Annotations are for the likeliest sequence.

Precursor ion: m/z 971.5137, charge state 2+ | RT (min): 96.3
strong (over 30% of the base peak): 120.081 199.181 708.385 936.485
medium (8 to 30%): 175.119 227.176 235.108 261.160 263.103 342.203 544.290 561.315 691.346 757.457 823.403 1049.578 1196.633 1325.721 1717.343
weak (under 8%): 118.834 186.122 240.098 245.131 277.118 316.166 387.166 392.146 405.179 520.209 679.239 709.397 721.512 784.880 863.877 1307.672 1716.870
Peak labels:
120.081	immonium F
175.119	y1
199.181	a2
227.176	b2
235.108	DF-CO internal
245.131	FP internal
261.160	FI internal
263.103	DF internal
277.118	FE internal
316.166	PFA internal
342.203	b3
387.166	FEQ-H2O internal
392.146	DFE internal
405.179	FEQ internal
544.290	y5-NH3
561.315	y5
691.346	y6-NH3
708.385	y6
823.403	y7
936.485	y8
1049.578	y9
1196.633	y10
1307.672	y11-NH3
Sequence: IIDFEQFILDFPFAAR (0.99)
Modified residues: none | Elemental formula: C95H136N20O24 | Calculated monoisotopic mass: 1941.0036 Da | Explained intensity: 85% | Bonds covered: 9 of 15 | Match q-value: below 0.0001 | Order not shown by the fragments: F4-Q6, P12-A15

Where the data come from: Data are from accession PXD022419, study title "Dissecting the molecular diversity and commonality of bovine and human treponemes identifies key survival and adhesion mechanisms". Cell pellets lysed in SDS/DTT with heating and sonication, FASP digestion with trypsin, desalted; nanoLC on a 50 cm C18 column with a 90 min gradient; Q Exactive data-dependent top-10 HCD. Recorded for this sample: material: cell pellet. Protein cleavage by trypsin. The instrument was Q Exactive.